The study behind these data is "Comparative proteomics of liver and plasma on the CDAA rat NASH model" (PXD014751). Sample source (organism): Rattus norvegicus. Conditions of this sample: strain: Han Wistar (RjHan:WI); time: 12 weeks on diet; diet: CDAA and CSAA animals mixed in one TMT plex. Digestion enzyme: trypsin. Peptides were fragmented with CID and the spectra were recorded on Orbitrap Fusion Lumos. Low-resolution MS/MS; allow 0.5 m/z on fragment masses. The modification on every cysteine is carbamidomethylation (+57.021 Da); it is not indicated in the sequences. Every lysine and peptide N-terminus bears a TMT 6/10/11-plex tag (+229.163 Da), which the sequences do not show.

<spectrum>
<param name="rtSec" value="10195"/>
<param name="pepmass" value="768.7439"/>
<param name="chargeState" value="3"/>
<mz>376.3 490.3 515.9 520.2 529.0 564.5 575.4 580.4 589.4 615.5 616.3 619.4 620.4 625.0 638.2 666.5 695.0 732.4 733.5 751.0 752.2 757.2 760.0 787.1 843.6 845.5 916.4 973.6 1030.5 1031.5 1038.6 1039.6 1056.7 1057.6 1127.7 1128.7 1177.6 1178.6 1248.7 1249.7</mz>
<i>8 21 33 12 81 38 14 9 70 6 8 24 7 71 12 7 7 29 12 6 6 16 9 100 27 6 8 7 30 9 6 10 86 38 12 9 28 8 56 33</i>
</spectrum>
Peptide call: ATNVGDEGGFAPNILENK
Reliability: very high
Elemental formula: C95[13C]8H164N24[15N]2O33
Theoretical neutral mass: 2303.2163 Da
Precursor mass error: -2.8 ppm
Matched intensity: 92%
Bond coverage: 10 of 17
Observed mass: 2303.210 Da
Peak labels:
376.3	y1
490.3	y2
619.4	y3
732.4	y4
1056.7	y7
529.0	y7++
1127.7	y8
564.5	y8++
638.2	y9++
666.5	y10++
695.0	y11++
615.5	b4
916.4	b7
973.6	b8
1030.5	b9
515.9	b9++
1177.6	b10
589.4	b10++
1248.7	b11
625.0	b11++
787.1	b14++
843.6	b15++
1038.6	y7-H2O
1039.6	y7-NH3
580.4	b10-H2O++
620.4	y3 M+1
733.5	y4 M+1
1031.5	b9 M+1
1057.6	y7 M+1
1128.7	y8 M+1
1178.6	b10 M+1
1249.7	b11 M+1